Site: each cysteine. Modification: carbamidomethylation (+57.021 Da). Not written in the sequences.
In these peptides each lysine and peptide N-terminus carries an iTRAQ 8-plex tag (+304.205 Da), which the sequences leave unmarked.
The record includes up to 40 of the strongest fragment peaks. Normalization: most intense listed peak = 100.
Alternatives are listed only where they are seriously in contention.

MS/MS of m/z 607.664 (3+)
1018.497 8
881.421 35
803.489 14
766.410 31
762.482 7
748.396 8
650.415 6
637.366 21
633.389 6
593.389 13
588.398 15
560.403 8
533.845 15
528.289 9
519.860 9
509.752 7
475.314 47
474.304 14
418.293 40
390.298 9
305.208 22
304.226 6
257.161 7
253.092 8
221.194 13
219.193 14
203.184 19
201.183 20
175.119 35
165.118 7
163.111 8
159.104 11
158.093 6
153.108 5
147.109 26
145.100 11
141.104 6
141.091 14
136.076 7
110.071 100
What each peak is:
110.071,Imm-H
136.076,Imm-Y
158.093,y(1)-NH3
175.119,y(1)
253.092,HD internal
257.161,y(2)-NH3
390.298,a(1)
418.293,b(1)
474.304,y(4)
475.314,b(2)
509.752,y(8) 2+
528.289,b(7) 2+
560.403,a(3)
588.398,b(3)
637.366,y(5)
748.396,y(6)-H2O
766.410,y(6)
803.489,b(5)
881.421,y(7)
1018.497,y(8)
Candidate sequences:
1. IGITNHDEYSLVR: almost certain
Mods: only the fixed ones; Matched intensity: 65%; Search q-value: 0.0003; Order taken from the database: T4-N5, S10-V12

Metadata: Taxon: Capra hircus. Sample details: strain: Anhui white goat; material: ovary; itraq mix: prepubertal and pubertal ovaries. enzyme=trypsin. Spectra were acquired on Q Exactive HF.